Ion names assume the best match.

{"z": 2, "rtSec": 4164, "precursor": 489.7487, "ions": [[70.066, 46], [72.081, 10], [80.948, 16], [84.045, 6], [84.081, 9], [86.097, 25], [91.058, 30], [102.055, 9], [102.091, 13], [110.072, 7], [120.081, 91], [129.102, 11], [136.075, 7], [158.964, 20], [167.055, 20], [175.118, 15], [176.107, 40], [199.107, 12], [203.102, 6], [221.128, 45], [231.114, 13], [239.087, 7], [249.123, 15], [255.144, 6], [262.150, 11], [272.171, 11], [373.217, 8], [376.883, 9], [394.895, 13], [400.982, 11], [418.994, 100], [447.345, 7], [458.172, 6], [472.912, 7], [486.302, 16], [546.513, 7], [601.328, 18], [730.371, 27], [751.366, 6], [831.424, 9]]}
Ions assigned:
mz,ion
70.066,imm P
84.045,imm E-18
86.097,imm L/I
102.055,imm E
120.081,imm F
175.118,y1
199.107,int(TP)
221.128,a2
231.114,b2-18
249.123,b2
255.144,y2-17
272.171,y2
373.217,y3
486.302,y4
601.328,y5
730.371,y6
831.424,y7
Suggested sequence: FTEDLTPR
Confidence: 99%
Precursor mass error: +1.1 ppm; Explained intensity: 50%; Bond coverage: 7 of 7; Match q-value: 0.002; Observed mass: 977.483 Da

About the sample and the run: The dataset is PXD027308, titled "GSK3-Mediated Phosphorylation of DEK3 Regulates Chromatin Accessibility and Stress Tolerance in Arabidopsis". This one is from Arabidopsis thaliana. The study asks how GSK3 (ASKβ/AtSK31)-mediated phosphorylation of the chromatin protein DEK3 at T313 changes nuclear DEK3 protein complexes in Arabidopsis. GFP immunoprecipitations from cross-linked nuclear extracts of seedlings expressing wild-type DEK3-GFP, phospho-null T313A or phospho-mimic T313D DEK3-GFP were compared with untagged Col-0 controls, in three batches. Sample details: material: seedling nuclei; time: 10 days old; genotype: DEK3 T313D-GFP (phospho-mimic); treatment: GFP immunoprecipitation; extract: anti-GFP pull-down of cross-linked nuclear extract. Digestion protease: trypsin. Note that the data were acquired on Q Exactive with HCD fragmentation.